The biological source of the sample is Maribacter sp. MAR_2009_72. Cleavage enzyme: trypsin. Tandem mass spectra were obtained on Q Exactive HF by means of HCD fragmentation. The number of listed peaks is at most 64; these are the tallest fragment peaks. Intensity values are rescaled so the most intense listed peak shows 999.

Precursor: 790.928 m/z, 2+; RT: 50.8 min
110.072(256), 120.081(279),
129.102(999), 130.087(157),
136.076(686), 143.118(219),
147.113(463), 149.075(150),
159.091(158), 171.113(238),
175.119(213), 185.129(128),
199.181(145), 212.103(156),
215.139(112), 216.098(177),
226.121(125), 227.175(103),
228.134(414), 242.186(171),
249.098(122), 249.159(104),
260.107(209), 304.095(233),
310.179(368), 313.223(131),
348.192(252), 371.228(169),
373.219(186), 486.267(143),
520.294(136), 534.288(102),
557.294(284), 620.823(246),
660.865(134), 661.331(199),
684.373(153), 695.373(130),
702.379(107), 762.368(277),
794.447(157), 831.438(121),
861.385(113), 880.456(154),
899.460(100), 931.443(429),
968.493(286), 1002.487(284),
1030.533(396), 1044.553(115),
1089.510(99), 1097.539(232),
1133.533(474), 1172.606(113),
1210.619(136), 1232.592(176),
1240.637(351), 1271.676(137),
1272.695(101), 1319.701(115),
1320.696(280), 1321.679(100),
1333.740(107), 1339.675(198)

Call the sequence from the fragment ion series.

Taking the precursor at m/z 790.928 with its charge of 2+, we get a neutral mass of 1579.841 Da.

Starting from water plus a proton (19.018), the y series reads from the C-terminus:
y1 147.113: +128.095 = K
y2 310.179: +163.066 = Y
y? 684.373: +374.194 = residues left unassigned
y? 831.438: +147.065 = F
y? 968.493: +137.055 = H
y? 1097.539: +129.046 = E
y? 1210.619: +113.080 = L/I
y? 1339.675: +129.056 = E
Between the last y ion and the whole peptide (MH+): 241.17 = perhaps K + L/I (order unknown)

Reading from the N-terminal end, the b series starts at a proton (1.007):
b2 242.186: +241.179 = perhaps K + L/I (order unknown)
b3 371.228: +129.042 = E
b? 1044.553: +673.325 = residues left unassigned
b? 1172.606: +128.053 = Q
b? 1271.676: +99.070 = V
Gap between the last b ion and the whole peptide (MH+, less water): 291.16 = perhaps K + Y (order unknown)

Between the cleavages of b 1044.553 and y 684.373, by the precursor mass: 147.07 = F

These singly charged ions give only part of the sequence: [241.179 Da]ELEHFFQVYK. Each L may be isoleucine.

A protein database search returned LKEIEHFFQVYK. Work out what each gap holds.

LK weighs 241.179, for the gap of 241.179.
Peptide mass: 1579.840 Da (calculated).

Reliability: 99%
Fragment annotation: 110.072 [imm. H] | 120.081 [imm. F] | 129.102 [y1-18] | 130.087 [y1-17] | 136.076 [imm. Y] | 147.113 [y1] | 242.186 [b2] | 310.179 [y2] | 371.228 [b3] | 661.331 [y10-18(2+)] | 684.373 [y5] | 831.438 [y6] | 880.456 [b7-17] | 968.493 [y7] | 1044.553 [b8] | 1097.539 [y8] | 1172.606 [b9] | 1210.619 [y9] | 1271.676 [b10] | 1339.675 [y10]